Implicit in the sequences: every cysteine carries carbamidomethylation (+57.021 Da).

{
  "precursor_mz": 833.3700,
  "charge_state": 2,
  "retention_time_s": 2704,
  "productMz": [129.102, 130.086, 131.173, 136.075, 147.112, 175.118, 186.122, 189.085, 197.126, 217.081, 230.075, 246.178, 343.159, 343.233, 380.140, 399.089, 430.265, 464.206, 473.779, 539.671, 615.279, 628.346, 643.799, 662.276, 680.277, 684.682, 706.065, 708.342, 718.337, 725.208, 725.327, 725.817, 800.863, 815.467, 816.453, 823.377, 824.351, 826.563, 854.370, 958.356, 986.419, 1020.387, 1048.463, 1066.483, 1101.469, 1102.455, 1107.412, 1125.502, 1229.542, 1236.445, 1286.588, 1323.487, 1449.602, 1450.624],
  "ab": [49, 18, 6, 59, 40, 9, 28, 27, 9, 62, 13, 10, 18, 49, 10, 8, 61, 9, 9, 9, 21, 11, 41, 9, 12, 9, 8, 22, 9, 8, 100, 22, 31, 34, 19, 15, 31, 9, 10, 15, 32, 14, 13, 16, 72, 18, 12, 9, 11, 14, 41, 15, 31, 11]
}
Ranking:
- SEYGKDYDYDSPVK (firm)
Elemental formula: C74H104N16O28
Mass error: +2.9 ppm
Backbone bonds with an ion: 10 of 13
Observed mass: 1664.725 Da
Labelled peaks: {"147.11": "y1", "246.18": "y2", "343.23": "y3", "430.27": "y4", "823.38": "y7", "1101.47": "y9", "615.28": "y10++", "1286.59": "y11", "643.80": "y11++", "725.33": "y12++", "217.08": "b2", "380.14": "b3", "680.28": "b6", "1236.45": "b10", "1323.49": "b11", "129.10": "y1-H2O", "130.09": "y1-NH3", "662.28": "b6-H2O", "189.09": "a2", "824.35": "parent-H2O++", "186.12": "internal GK", "197.13": "internal PV", "136.08": "imm(Y)"}

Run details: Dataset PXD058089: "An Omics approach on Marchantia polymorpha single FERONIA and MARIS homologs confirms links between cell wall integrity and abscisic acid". The sample was prepared from Marchantia polymorpha. The sample: run type: fraction series; material: thallus with rhizoids; pooled conditions: Tak-1, Tak-2, Mpfer-1, Mpmri-1; extract: strong cation exchange fractionation; fraction: SCX fraction 6. Digestion: trypsin. Spectra from Q Exactive Plus, fragmentation method HCD.